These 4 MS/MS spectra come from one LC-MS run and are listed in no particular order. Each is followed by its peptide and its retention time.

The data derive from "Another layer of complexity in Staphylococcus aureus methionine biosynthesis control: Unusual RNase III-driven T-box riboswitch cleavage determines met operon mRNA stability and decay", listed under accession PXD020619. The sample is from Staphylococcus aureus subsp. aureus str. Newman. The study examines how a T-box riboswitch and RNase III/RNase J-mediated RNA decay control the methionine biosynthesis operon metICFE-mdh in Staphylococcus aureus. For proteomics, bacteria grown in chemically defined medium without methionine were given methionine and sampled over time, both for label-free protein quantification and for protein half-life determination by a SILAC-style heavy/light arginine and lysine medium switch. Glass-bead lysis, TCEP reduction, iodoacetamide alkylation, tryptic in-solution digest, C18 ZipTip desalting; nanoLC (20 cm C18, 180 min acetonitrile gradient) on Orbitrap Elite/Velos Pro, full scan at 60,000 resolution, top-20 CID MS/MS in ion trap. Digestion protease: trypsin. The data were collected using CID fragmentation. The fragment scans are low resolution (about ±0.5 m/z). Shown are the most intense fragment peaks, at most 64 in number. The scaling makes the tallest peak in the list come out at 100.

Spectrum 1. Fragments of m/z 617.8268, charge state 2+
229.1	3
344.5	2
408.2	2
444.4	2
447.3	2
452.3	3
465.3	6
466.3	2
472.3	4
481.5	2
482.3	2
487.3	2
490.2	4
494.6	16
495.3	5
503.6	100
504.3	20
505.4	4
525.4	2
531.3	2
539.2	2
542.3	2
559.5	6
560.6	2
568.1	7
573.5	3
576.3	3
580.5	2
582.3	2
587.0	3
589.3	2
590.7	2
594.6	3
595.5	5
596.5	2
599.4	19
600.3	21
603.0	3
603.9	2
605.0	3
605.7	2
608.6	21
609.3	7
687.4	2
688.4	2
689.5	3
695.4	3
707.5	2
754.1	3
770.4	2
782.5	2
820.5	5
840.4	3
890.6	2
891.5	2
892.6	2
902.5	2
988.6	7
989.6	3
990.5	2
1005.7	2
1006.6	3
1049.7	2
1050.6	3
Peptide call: VEPAMIENR(+10.01)R(+10.01) (secure)
Interpreted peaks: 229.1 is b2, 465.3 is y3, 466.3 is y3 isotope, 494.6 is y8-H2O 2+, 503.6 is y8 2+, 576.3 is y4-H2O, 608.6 is precursor-H2O 2+, 689.5 is y5-H2O, 707.5 is y5, 770.4 is b7, 820.5 is y6-H2O, 892.6 is y7-NH3, 988.6 is y8-H2O, 1006.6 is y8, 1050.6 is b9
Elution time: 36.8 minutes

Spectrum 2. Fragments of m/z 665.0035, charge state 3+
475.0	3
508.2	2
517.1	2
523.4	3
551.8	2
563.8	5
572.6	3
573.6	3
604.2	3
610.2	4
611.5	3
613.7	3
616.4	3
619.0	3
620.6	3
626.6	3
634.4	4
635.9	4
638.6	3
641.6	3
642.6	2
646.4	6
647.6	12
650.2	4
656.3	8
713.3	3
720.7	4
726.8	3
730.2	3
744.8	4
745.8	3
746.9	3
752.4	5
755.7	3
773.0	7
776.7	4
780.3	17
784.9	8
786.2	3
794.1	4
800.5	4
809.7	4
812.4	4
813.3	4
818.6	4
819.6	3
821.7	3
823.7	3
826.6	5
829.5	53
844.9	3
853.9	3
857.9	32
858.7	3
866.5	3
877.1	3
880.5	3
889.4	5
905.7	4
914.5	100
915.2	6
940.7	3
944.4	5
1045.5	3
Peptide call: K(+8.01)PAALNMDVTDDGHAIGLF (secure)
Interpreted peaks: 829.5 is y8, 857.9 is b17 2+, 914.5 is b18 2+, 944.4 is y9, 1045.5 is y10
Elution time: 113.9 minutes

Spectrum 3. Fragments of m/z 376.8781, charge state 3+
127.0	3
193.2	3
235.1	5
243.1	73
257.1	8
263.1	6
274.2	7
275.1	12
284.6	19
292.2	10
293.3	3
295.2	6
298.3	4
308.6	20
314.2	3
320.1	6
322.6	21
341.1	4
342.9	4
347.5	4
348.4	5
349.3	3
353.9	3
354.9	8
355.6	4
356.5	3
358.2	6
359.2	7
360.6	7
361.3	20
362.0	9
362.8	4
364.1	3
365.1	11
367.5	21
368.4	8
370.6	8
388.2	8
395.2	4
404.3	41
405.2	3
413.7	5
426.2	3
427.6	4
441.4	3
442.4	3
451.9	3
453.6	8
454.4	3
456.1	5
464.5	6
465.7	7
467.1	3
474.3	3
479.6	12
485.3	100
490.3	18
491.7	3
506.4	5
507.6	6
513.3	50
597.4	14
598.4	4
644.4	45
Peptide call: (+57.02)-LREGMPIGAK (probable)
Interpreted peaks: 243.1 is y5 2+, 257.1 is y3-H2O or b4 2+, 275.1 is y3, 308.6 is y6 2+, 322.6 is b5 2+, 388.2 is y4, 479.6 is y9 2+, 485.3 is y5, 491.7 is b9 2+, 513.3 is b4, 644.4 is b5
Elution time: 42.7 minutes

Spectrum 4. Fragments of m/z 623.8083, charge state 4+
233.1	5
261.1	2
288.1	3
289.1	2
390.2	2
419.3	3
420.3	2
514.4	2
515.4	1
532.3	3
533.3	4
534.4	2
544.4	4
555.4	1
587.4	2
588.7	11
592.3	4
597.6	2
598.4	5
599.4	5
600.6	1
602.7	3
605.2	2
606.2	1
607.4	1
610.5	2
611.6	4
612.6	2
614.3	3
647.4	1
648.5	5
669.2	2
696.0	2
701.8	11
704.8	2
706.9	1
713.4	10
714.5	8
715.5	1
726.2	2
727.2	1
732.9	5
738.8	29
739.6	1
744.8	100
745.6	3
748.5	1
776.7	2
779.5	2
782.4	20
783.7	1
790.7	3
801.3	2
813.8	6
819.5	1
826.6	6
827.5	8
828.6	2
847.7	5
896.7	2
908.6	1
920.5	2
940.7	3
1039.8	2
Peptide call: FLEC(+57.02)LNDK(+8.01)NVETIEHSDWVK(+8.01) (secure)
Interpreted peaks: 233.1 is a2, 261.1 is b2, 532.3 is b4-H2O, 701.8 is y17 3+, 732.9 is y12 2+, 738.8 is y18-H2O 3+, 744.8 is y18 3+, 782.4 is y19 3+
Elution time: 105.6 minutes